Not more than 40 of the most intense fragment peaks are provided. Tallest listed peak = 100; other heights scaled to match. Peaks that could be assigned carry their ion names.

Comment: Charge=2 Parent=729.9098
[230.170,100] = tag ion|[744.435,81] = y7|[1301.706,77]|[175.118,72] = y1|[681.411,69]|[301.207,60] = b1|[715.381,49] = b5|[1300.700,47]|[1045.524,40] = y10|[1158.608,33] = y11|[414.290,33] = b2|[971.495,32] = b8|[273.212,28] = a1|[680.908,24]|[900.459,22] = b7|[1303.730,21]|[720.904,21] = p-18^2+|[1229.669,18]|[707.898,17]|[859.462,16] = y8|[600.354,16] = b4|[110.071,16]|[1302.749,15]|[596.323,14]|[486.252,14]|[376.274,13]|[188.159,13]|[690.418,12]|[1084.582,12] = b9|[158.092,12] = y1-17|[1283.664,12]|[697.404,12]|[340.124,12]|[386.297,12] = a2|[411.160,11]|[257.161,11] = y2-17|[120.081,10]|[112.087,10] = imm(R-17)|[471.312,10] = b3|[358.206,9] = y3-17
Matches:
* (tmt)-AIGEDGQALTVR (almost certain)
Calculated monoisotopic mass: 1457.8041 Da
Explained intensity: 61%
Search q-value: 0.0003
From protein: E1 ubiquitin-activating enzyme (UBA7, A0A8V1AC19)
Residues: 884-895
Species: Gallus gallus
Precursor neutral mass: 1457.805 Da
Order not fixed by the main ion series: G6-Q7, T10-V11

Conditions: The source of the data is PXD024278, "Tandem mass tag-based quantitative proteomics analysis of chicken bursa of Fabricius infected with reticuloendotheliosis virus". Organism: Gallus gallus. The study examines how reticuloendotheliosis virus infection changes the proteome of the chicken bursa of Fabricius over time. Uninfected control chickens were compared with chickens 7, 14, 21 and 28 days after intraperitoneal infection, three chickens per group, using TMT labelling with all groups pooled in each multiplexed set. The sample: strain: specific-pathogen-free chicken; material: bursa of Fabricius; fraction: 5. Enzymatic digestion was performed using trypsin. The instrument was Q Exactive Plus, and the fragmentation method was HCD.